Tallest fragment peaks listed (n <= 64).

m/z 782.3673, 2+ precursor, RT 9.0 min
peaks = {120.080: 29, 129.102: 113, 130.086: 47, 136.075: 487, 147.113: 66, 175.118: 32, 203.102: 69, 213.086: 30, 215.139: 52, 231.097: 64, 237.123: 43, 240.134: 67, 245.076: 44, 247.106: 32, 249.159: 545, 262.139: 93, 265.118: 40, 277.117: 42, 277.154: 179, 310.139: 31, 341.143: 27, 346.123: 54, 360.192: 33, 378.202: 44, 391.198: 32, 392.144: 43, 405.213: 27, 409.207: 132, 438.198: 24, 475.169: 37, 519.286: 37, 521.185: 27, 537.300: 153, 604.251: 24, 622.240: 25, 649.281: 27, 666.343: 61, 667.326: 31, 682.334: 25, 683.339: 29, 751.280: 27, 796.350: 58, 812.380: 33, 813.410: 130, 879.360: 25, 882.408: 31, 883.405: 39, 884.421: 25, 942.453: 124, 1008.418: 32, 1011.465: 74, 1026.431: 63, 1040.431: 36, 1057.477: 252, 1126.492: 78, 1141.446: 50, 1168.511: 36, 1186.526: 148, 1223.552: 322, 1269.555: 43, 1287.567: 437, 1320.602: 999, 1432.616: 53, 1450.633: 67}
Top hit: LYTEDEFEKFDK - 0.99
PTMs: none
Share of listed intensity explained: 63%
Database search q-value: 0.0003
Order taken from the database: none
Peak labels: imm. F = 120.08 | y1-H2O = 129.10 | y1-NH3 = 130.09 | imm. Y = 136.08 | y1 = 147.11 | int. TE-CO = 203.10 | int. TE-H2O = 213.09 | int. TE = 231.10 | int. YT-CO = 237.12 | int. ED = 245.08 | int. YT-H2O = 247.11 | a2 = 249.16 | y2 = 262.14 | int. YT = 265.12 | int. EF = 277.12 | b2 = 277.15 | int. TED = 346.12 | b3-H2O = 360.19 | b3 = 378.20 | y3-H2O = 391.20 | int. DEF = 392.14 | int. FEK = 405.21 | y3 = 409.21 | int. TEDE = 475.17 | y4-H2O = 519.29 | int. EDEF = 521.19 | y4 = 537.30 | y5 = 666.34 | y6 = 813.41 | y7 = 942.45 | y8 = 1057.48 | y9-H2O = 1168.51 | y9 = 1186.53 | y10-H2O = 1269.56 | y10 = 1287.57 | y11-H2O = 1432.62 | y11 = 1450.63

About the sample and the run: The protein sample was treated with trypsin for digestion. Which instrument? Orbitrap Fusion Lumos.